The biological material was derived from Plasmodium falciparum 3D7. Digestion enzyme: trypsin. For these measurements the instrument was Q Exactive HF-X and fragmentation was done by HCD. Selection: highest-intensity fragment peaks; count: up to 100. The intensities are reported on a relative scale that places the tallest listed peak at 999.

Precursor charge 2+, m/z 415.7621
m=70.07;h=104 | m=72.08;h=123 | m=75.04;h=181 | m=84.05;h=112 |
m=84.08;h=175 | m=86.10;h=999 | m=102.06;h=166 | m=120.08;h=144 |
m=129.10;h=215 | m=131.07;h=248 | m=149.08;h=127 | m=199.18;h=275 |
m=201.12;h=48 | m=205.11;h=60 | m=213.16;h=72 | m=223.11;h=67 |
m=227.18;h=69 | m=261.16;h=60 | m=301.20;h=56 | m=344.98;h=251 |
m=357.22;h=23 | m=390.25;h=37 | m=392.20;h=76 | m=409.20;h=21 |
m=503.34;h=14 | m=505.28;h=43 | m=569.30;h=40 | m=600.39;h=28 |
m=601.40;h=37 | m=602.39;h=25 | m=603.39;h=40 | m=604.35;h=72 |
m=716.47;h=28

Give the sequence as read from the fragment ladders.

The precursor's neutral mass is 829.510 Da, given m/z 415.7621 and charge 2+.

y series, C-terminal end first, starting from the mass of water plus a proton (19.018):
y2 261.16: +242.14 = a gap that may be E + L/I, or K + N (this step gives no order)
y3 392.20: +131.04 = M
y4 505.28: +113.08 = L/I
y5 604.35: +99.07 = V
Taking the last y ion from MH+ leaves 226.17 = a gap consistent with L/I + L/I

Result: <gap 226.17>VLM<gap 242.14>, incomplete where a mass is shown. Mass does not tell L from I, so L stands for either.

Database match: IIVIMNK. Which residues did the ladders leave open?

II accounts for the 226.17 gap (calc. 226.168).
NK accounts for the 242.14 gap (calc. 242.138).
The whole peptide comes to 829.510 Da, against 829.510 measured.

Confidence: 98%
Interpreted peaks: 72.08 [immonium V]; 84.08 [immonium K-NH3]; 86.10 [immonium L/I]; 129.10 [y1-H2O]; 199.18 [a2]; 213.16 [int(IV)]; 227.18 [b2]; 261.16 [y2]; 392.20 [y3]; 505.28 [y4]; 604.35 [y5]